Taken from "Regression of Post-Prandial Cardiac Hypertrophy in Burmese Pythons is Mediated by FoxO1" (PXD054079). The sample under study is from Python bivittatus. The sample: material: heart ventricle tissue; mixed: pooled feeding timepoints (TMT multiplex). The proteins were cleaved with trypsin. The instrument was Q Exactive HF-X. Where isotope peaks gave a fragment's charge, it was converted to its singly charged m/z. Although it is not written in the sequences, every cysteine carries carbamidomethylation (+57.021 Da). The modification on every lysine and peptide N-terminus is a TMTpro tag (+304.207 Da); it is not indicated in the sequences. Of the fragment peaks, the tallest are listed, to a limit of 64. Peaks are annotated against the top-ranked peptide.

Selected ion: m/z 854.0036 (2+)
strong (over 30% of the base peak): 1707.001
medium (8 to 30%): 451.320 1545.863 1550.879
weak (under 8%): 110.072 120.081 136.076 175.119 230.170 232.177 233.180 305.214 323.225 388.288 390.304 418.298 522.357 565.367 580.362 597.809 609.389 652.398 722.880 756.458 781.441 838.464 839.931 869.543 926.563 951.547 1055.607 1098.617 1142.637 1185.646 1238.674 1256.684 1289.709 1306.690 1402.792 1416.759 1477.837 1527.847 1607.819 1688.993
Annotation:
451.320 y1 +K
522.357 y2 +A
609.389 y3 +S
756.458 y4 +F
869.543 y5 +L
926.563 y6 +G
1055.607 y7 +E
1142.637 y8 +S
1289.709 y9 +F
418.298 b1 +L
565.367 b2 +F
652.398 b3 +S
781.441 b4 +E
838.464 b5 +G
951.547 b6 +L
1098.617 b7 +F
1185.646 b8 +S
1256.684 b9 +A
1238.674 b9-H2O
390.304 a1
1707.001 precursor
120.081 imm. F
305.214 whole tag
Plausible peptides: {"LFSEGLFSAK": 0.99}
PTMs: only the fixed ones
Molecular formula: C68[13C]14H129N13[15N]4O21
Monoisotopic mass: 1705.9900 Da
Bonds covered: 9 of 9
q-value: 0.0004
Neutral mass: 1705.993 Da
Residues the ladder does not order: none